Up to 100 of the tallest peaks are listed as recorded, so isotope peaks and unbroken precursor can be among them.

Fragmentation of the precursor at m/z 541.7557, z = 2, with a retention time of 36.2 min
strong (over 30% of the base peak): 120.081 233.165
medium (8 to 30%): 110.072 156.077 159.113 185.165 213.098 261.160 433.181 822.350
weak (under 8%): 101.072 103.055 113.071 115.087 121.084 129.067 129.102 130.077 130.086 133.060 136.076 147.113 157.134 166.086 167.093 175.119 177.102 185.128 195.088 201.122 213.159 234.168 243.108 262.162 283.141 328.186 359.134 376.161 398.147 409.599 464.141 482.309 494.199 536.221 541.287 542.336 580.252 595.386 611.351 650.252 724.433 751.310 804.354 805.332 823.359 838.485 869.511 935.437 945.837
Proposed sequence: FLAGNFGYGH, 99%
Chemical formula: C52H67N13O13
Bonds covered: 8 of 9
Specificity: one end was not made by the enzyme
Order not shown by the fragments: G4-N5
Peaks accounted for:
120.081  imm. F
233.165  a(2)
213.098  y(2)
156.077  y(1)
822.350  y(8)
261.160  b(2)
110.072  imm. H
433.181  y(4)
580.252  y(5)
136.076  imm. Y
823.359  y(8) isotope
751.310  y(7)
376.161  y(3)
121.084  imm. F isotope
195.088  y(2)-H2O
243.108  int AGN
101.072  int AG-CO
157.134  int LA-CO
935.437  y(9)
234.168  a(2) isotope
185.128  int LA
129.067  int AG
805.332  y(8)-NH3
262.162  b(2) isotope

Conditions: Peptides were generated by digestion with trypsin. Peptides were fragmented with HCD and the spectra were recorded on Q Exactive HF.